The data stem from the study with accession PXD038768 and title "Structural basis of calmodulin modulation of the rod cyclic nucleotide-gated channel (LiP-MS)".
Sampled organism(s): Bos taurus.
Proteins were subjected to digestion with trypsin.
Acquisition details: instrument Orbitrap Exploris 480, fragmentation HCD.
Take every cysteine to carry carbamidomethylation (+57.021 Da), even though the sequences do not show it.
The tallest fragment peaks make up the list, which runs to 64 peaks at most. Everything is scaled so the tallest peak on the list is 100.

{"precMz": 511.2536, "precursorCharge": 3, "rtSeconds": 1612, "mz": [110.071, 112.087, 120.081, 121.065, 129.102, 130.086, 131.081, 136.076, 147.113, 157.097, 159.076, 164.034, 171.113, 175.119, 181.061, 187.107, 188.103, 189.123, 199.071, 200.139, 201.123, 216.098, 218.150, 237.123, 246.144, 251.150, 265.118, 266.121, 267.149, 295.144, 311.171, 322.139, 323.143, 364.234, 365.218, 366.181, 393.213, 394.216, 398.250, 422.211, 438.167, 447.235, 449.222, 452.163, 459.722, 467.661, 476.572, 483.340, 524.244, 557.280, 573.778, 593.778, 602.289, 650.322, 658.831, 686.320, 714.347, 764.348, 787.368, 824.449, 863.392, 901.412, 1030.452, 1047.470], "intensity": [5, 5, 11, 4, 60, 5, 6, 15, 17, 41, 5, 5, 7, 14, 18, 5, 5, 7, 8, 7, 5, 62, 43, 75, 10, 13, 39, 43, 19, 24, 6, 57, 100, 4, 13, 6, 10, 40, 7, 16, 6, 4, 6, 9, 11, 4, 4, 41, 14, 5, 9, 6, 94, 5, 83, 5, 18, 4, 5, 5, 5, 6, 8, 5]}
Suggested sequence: SQIGVENTEENRR
Confidence: 99%
Elemental formula: C60H102N22O25; Calculated mass: 1530.7386 Da; Error: +0.2 ppm; Backbone bonds with an ion: 6 of 12; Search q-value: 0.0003; Peptide ends: one end was not made by the enzyme
Identified fragments: 175.119: y1+ | 459.722: y7++ | 1047.470: y8+ | 524.244: y8++ | 573.778: y9++ | 602.289: y10++ | 658.831: y11++ | 216.098: b2+ | 557.280: y4-NH3+ | 686.320: y5-NH3+ | 787.368: y6-NH3+ | 901.412: y7-NH3+ | 1030.452: y8-NH3+ | 593.778: y10-NH3++ | 650.322: y11-NH3++ | 714.347: y12-NH3++ | 199.071: b2-NH3+ | 311.171: b3-H2O+ | 188.103: a2+ | 112.087: imm R-NH3